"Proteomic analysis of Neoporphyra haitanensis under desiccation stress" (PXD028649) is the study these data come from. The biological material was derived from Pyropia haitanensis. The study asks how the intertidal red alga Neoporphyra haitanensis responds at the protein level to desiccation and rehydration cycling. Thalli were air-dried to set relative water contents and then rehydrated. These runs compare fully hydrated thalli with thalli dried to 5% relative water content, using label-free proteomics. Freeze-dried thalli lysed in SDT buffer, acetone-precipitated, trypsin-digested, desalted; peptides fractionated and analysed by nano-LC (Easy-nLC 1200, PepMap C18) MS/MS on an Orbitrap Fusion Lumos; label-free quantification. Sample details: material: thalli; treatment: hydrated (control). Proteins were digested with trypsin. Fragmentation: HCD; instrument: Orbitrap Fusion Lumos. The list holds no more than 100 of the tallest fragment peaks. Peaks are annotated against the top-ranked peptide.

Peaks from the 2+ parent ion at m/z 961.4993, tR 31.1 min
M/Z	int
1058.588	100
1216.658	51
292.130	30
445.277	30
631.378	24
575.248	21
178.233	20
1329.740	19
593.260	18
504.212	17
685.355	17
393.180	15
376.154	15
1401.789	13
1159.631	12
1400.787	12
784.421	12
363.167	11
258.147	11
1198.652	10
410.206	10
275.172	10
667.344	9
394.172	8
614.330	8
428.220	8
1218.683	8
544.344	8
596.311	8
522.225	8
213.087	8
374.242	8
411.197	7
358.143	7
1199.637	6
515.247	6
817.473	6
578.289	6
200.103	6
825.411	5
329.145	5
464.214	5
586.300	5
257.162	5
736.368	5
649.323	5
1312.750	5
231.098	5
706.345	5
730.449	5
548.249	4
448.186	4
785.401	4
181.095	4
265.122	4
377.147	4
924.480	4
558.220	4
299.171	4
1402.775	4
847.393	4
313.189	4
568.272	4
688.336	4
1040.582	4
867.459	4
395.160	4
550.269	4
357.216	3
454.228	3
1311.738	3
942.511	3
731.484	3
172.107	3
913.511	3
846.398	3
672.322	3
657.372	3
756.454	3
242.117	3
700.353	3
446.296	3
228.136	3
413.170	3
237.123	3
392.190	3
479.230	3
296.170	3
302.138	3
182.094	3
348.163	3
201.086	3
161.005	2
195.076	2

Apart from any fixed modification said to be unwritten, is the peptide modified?
The answer is no.

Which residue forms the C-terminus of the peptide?
The residue is lysine (K).

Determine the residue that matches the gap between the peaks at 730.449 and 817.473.
Gap 87.024: serine (S), residue mass 87.032.

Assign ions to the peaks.
y(2) (275.172) | y(3) (374.242) | y(4) (445.277) | y(5) (544.344) | y(6) (631.378) | y(7) (730.449) | y(8) (817.473) | y(11) (1058.588) | y(12) (1159.631) | y(13) (1216.658) | y(14) (1329.740) | y(15) (1400.787) | b(2) (231.098) | b(4) (522.225) | b(5) (593.260) | b(6) (706.345) | y(2)-H2O (257.162) | y(2)-NH3 (258.147) | y(3)-NH3 (357.216) | y(11)-H2O (1040.582) | y(13)-H2O (1198.652) | y(13)-NH3 (1199.637) | y(14)-H2O (1311.738) | b(2)-H2O (213.087) | b(3)-H2O (376.154) | b(4)-H2O (504.212) | b(5)-H2O (575.248) | b(6)-H2O (688.336) | b(8)-H2O (846.398) | b(8)-NH3 (847.393) | QA-CO internal (172.107) | QA internal (200.103) | VQ internal (228.136) | TY-CO internal (237.123) | TY internal (265.122) | YQ internal (292.130) | AVQ internal (299.171) | QAL internal (313.189) | PGSS internal (329.145) | YQA internal (363.167) | TYQ internal (393.180) | TYQA internal (464.214) | PGSSVS internal (515.247) | y(14)-H2O M+1 (1312.750) | y(15) M+1 (1401.789)

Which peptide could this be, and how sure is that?
ETYQALGTPGSSVSVAVQK
Probability: 99%

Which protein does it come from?
C-phycocyanin beta chain (cpcB, Q1XDB0, Pyropia yezoensis), residues 115 to 133; number of other genes with the same peptide: 2.